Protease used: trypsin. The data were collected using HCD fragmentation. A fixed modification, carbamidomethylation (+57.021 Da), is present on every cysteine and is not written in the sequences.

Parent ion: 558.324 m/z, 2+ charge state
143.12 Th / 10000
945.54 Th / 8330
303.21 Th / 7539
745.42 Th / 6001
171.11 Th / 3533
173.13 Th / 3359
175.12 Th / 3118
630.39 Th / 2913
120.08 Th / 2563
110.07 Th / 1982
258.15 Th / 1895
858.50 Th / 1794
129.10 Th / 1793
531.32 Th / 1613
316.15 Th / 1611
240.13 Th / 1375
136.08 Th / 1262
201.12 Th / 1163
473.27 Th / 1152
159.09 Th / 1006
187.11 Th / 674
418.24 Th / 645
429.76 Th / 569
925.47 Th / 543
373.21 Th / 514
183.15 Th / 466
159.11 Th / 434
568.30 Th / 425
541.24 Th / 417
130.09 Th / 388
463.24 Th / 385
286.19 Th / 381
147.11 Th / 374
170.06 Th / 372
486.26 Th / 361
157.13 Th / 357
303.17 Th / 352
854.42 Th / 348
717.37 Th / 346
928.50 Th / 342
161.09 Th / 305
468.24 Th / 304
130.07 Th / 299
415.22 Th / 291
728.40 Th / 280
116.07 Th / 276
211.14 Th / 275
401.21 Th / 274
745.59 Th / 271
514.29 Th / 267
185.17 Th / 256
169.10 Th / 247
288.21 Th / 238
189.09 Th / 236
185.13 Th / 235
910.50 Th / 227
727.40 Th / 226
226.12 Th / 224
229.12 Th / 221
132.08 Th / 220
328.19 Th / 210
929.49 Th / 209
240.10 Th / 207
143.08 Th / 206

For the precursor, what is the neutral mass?
1114.633 Da, found by subtracting 1.00728 from the m/z and multiplying the difference by 2.

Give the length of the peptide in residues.
10 residues in total.

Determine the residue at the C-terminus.
R, that is, arginine.

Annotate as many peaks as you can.
- a2, 143.12
- internal VS-CO, 159.11
- internal VS-H2O, 169.10
- b2, 171.11
- internal SL-CO, 173.13
- y1, 175.12
- internal VS, 187.11
- internal SL, 201.12
- internal LD, 229.12
- b3-H2O, 240.13
- b3, 258.15
- y2-NH3, 286.19
- y2, 303.21
- internal SLD, 316.15
- internal LDV, 328.19
- y6(2+), 373.21
- y3-NH3, 401.21
- internal VSLD, 415.22
- y3, 418.24
- y7(2+), 429.76
- b5-H2O, 468.24
- y8(2+), 473.27
- b5, 486.26
- y4-NH3, 514.29
- y4, 531.32
- y5, 630.39
- y6-H2O, 727.40
- y6, 745.42
- y7, 858.50
- y8-NH3, 928.50
- y8, 945.54

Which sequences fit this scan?
AVSLDVLDKR (prob. 0.99)

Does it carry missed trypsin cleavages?
The sequence shows 1: after K9.